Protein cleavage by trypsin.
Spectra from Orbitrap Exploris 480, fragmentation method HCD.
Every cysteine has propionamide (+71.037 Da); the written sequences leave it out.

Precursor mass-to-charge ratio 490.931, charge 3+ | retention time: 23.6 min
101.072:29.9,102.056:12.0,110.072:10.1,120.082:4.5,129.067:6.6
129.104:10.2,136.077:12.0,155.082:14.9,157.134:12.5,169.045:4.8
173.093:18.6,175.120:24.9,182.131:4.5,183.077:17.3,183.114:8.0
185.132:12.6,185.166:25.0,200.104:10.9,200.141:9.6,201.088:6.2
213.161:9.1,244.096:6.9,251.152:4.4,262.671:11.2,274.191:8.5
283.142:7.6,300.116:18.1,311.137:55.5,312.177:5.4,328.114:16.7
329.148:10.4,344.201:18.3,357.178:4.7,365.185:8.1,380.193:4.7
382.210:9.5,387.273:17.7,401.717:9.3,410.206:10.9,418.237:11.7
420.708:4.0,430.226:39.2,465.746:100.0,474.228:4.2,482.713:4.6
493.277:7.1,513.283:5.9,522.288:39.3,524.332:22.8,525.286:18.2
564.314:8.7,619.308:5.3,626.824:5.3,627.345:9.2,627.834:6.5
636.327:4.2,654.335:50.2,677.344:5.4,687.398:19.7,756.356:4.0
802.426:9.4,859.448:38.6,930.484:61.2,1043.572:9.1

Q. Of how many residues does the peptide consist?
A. A total of 13 residues.

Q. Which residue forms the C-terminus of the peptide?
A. R (arginine).

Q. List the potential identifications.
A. {"EAQVIAGDYHLVR": "99%"}

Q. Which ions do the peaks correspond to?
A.
imm Q 101.072
a1 102.056
imm H 110.072
internal AG 129.067
imm Y 136.077
a2 173.093
y1 175.120
b2-H2O 183.077
internal VI-CO 185.166
internal AQ 200.104
b2 201.088
internal VI 213.161
internal AGD 244.096
internal HL 251.152
y4++ 262.671
y2 274.191
b3-H2O 311.137
b3 329.148
y5++ 344.201
internal IAGD 357.178
y3 387.273
y6++ 401.717
b4-H2O 410.206
y7++ 430.226
y8++ 465.746
y9-H2O++ 513.283
y9++ 522.288
y4 524.332
y11-NH3++ 627.345
y5 687.398
y6 802.426
y7 859.448
y8 930.484
y9 1043.572

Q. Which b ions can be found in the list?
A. b2 and b3.

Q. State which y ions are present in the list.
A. y1, y2, y3, y4, y5, y6, y7, y8 and y9.

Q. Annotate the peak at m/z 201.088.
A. The signal at m/z 201.088 is annotated b2: the first 2 residues (EA), charge 1+.